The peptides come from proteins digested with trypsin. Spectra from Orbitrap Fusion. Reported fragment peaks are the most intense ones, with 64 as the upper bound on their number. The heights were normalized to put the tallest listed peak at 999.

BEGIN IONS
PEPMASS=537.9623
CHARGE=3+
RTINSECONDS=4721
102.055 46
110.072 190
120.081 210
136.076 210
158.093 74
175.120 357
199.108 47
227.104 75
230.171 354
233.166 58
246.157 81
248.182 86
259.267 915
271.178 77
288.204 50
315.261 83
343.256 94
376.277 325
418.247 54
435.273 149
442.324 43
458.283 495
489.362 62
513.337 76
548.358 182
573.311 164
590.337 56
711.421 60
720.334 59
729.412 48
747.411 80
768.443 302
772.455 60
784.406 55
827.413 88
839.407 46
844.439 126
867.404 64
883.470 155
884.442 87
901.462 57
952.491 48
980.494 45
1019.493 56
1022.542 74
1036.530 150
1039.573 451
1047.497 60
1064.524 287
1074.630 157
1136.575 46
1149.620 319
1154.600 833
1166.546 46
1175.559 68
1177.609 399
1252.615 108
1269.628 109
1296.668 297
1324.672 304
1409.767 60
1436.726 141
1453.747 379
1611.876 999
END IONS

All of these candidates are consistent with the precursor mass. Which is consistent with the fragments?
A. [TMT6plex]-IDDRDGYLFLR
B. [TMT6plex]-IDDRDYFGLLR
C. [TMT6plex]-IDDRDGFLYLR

A. Matched b and y fragment ions: 19 for A, 13 for B and 15 for C.

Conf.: 0.99
Fragment annotation: 120.081 is F immonium | 136.076 is Y immonium | 158.093 is y1-17 | 175.120 is y1 | 230.171 is whole tag | 271.178 is y2-17 | 288.204 is y2 | 315.261 is a1 | 343.256 is b1 | 418.247 is y3-17 | 435.273 is y3 | 458.283 is b2 | 548.358 is y4 | 573.311 is b3 | 711.421 is y5 | 729.412 is b4 | 768.443 is y6 | 827.413 is b5-17 | 844.439 is b5 | 883.470 is y7 | 884.442 is b6-17 | 901.462 is b6 | 1022.542 is y8-17 | 1036.530 is a7 | 1039.573 is y8 | 1047.497 is b7-17 | 1064.524 is b7 | 1149.620 is a8 | 1154.600 is y9 | 1177.609 is b8 | 1269.628 is y10 | 1324.672 is b9 | 1611.876 is parent